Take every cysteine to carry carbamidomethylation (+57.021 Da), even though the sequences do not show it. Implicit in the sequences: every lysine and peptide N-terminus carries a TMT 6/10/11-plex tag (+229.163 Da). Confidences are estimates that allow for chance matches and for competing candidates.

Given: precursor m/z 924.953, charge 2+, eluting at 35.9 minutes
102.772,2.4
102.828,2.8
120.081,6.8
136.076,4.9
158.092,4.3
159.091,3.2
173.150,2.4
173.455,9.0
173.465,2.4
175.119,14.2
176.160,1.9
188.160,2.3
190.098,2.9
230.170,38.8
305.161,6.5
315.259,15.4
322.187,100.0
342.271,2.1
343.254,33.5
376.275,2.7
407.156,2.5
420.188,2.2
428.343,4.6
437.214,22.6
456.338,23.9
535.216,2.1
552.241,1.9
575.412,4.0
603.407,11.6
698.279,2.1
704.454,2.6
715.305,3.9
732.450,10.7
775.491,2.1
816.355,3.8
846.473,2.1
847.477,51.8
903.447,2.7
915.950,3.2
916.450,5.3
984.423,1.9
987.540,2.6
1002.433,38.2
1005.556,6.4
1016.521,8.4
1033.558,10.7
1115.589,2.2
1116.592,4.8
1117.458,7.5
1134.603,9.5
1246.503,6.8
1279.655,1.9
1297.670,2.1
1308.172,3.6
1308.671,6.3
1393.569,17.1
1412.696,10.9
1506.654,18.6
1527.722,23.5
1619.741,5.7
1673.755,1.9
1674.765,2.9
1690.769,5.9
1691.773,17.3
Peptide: LLFEDWTYDDFR, probability 0.99
Molecular formula: C85[13C]4H122N17[15N]O25
Monoisotopic mass: 1847.8933 Da
Bonds covered: 11 of 11
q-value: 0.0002
Observed mass: 1847.891 Da
Ions assigned:
120.081 → immonium F
136.076 → immonium Y
158.092 → y1-NH3
159.091 → immonium W
175.119 → y1
230.170 → tag ion
305.161 → y2-NH3
315.259 → a1
322.187 → y2
343.254 → b1
420.188 → y3-NH3
428.343 → a2
437.214 → y3
456.338 → b2
535.216 → y4-NH3
552.241 → y4
575.412 → a3
603.407 → b3
698.279 → y5-NH3
704.454 → a4
715.305 → y5
732.450 → b4
816.355 → y6
847.477 → b5
915.950 → prec-H2O(2+)
916.450 → prec-H2O(2+) isotope
984.423 → y7-H2O
1002.433 → y7
1005.556 → a6
1033.558 → b6
1116.592 → b7-H2O
1117.458 → y8
1134.603 → b7
1246.503 → y9
1279.655 → b8-H2O
1297.670 → b8
1393.569 → y10
1412.696 → b9
1506.654 → y11
1527.722 → b10

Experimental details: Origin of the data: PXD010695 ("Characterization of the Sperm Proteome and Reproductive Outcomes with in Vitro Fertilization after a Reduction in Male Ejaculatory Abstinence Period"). Sample: Homo sapiens. The sample: material: sperm from semen; clinical group: normal. Protease for the digest: trypsin. Setup: Orbitrap Fusion, HCD.